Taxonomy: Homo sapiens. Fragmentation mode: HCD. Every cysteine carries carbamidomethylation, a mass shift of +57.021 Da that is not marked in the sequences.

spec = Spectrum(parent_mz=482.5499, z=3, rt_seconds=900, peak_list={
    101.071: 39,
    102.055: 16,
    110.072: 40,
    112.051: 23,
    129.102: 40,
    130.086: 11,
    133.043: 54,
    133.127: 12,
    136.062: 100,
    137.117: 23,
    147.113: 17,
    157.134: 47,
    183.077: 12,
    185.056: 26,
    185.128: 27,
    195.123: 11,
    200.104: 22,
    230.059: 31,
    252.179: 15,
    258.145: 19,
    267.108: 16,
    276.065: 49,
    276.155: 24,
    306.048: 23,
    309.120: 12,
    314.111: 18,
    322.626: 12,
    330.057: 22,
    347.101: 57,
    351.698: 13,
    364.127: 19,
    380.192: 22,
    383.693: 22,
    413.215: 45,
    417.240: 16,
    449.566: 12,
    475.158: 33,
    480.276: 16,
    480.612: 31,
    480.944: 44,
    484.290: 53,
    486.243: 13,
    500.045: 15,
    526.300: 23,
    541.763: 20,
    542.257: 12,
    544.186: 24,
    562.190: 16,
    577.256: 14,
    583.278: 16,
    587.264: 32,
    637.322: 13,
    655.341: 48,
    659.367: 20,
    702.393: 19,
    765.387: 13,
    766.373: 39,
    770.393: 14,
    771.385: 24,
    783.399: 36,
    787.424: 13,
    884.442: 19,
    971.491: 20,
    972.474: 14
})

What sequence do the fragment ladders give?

The neutral mass is 1444.628 Da for the 3+ precursor at m/z 482.5499.

y-ion ladder, read starting at the C-terminus, from H2O plus a proton (19.018):
y1 147.113: +128.095 = K
y2 276.155: +129.042 = E
y3 413.215: +137.060 = H
y4 526.300: +113.085 = L/I
y5 655.341: +129.041 = E
y6 783.399: +128.058 = Q
y7 884.442: +101.043 = T
The gap from the last y ion to the whole peptide (MH+) is 561.19, which corresponds to a gap, left open

b ladder as read from the N-terminus, with a proton (1.007) as the base:
b2 276.065: +275.058 = possibly C(+57.02) + D
b3 347.101: +71.036 = A
b4 475.158: +128.057 = Q
b5 562.190: +87.032 = S

So far the sequence reads [275.058 Da]AQSTQELHEK, with masses in place of the unread parts. Any L could be I.

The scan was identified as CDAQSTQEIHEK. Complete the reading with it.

275.058 = C[+57.0215]D (calculated 275.058)
The whole peptide comes to 1444.625 Da, against 1444.628 measured.

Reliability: almost certain
Assignments: 347.101: b3, 133.043: a1, 276.065: b2, 655.341: y5, 413.215: y3, 110.072: H immonium, 129.102: y1-H2O, 766.373: y6-NH3, 101.071: Q immonium, 783.399: y6, 475.158: b4, 276.155: y2, 544.186: b5-H2O, 526.300: y4, 200.104: int. AQ, 380.192: int. EIH, 383.693: y6-NH3++, 541.763: y9-NH3++, 884.442: y7, 258.145: y2-H2O, 147.113: y1, 562.190: b5, 267.108: int. HE, 102.055: E immonium, 765.387: y6-H2O, 486.243: y8++, 130.086: y1-NH3